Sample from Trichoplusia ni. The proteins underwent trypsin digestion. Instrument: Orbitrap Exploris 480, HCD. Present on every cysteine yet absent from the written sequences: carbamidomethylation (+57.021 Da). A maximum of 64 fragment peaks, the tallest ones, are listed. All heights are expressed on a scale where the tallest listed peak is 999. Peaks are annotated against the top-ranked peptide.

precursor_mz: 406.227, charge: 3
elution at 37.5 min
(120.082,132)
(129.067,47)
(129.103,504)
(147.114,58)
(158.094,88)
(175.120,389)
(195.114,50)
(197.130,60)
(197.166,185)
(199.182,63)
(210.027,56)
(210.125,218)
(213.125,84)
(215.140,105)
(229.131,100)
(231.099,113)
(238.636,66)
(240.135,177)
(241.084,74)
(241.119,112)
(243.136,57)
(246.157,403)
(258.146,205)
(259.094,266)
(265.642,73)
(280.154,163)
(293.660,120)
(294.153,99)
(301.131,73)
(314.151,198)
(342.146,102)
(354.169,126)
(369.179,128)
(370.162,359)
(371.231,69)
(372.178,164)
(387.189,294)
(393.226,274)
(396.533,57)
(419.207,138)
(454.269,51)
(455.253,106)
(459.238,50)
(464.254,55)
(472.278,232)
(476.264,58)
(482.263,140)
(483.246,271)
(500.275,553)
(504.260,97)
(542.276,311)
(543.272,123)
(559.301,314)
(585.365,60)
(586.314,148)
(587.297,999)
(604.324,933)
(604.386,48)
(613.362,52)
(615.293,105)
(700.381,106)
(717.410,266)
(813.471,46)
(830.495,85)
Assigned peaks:
y5-NH3+ 587.30
y5+ 604.32
b4+ 500.28
y2+ 246.16
y1+ 175.12
b3-NH3+ 370.16
b3+ 387.19
y3+ 393.23
b4-NH3+ 483.25
int EE 259.09
y6+ 717.41
a4+ 472.28
b2+ 258.15
b2-H2O+ 240.14
int EEL 372.18
y5-H2O+ 586.31
b4-H2O+ 482.26
immonium F 120.08
b3-H2O+ 369.18
int EEL-H2O 354.17
y5-H2O++ 293.66
int EE-CO 231.10
b2-NH3+ 241.12
y6-NH3+ 700.38
int EL-CO 215.14
y2-NH3+ 229.13
y5-NH3++ 294.15
y1-NH3+ 158.09
y7+ 830.50
int EE-H2O 241.08
y4++ 238.64
a5+ 585.37
y4+ 476.26
int EL 243.14
b5+ 613.36
y4-NH3+ 459.24
y7-NH3+ 813.47
Proposed peptide: KEELLQT(-18.01)FAR (90%)
Modifications: dehydration on T7
Formula: C55H89N15O16
Explained intensity: 70%
Protein match: Ribosomal protein L19 (LOC113496638, A0A7E5VTX2)
Taxon: Trichoplusia ni
Measured neutral mass: 1215.659 Da
Stretches of unproven order: K1-E2